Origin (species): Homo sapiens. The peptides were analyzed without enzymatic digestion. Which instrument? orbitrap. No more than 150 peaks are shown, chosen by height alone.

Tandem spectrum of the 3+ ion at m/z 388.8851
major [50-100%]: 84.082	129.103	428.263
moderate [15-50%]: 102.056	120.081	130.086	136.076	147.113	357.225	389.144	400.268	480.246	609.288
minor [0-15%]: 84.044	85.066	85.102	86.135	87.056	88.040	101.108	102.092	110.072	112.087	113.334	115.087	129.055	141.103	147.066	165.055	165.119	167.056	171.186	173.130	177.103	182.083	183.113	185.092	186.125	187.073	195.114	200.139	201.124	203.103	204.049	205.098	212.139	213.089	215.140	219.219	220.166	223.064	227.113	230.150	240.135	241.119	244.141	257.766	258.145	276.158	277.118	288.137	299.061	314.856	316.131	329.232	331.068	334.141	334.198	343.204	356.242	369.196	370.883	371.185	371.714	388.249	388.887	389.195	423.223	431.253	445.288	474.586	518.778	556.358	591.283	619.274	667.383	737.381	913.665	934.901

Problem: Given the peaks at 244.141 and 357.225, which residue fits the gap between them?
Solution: The residue matching the gap of 113.084 is leucine or isoleucine (L/I), residue mass 113.084.

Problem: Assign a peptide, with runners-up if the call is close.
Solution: RSIAKEGFEK (prob. 99%)

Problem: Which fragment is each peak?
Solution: 147.113 [y1], 276.158 [y2], 423.223 [y3], 480.246 [y4], 609.288 [y5], 737.381 [y6], 369.196 [y6^2], 244.141 [b2], 357.225 [b3], 428.263 [b4], 556.358 [b5], 343.204 [b6^2], 371.714 [b7^2], 129.103 [y1-18], 130.086 [y1-17], 258.145 [y2-18], 591.283 [y5-18], 227.113 [b2-17], 667.383 [b6-18], 334.198 [b6-18^2], 329.232 [a3], 400.268 [a4], 388.887 [parent^3], 316.131 [internal EGF-18], 334.141 [internal EGF], 84.044 [immonium E-18], 84.082 [immonium K-17], 101.108 [immonium K], 102.056 [immonium E], 112.087 [immonium R-17], 120.081 [immonium F]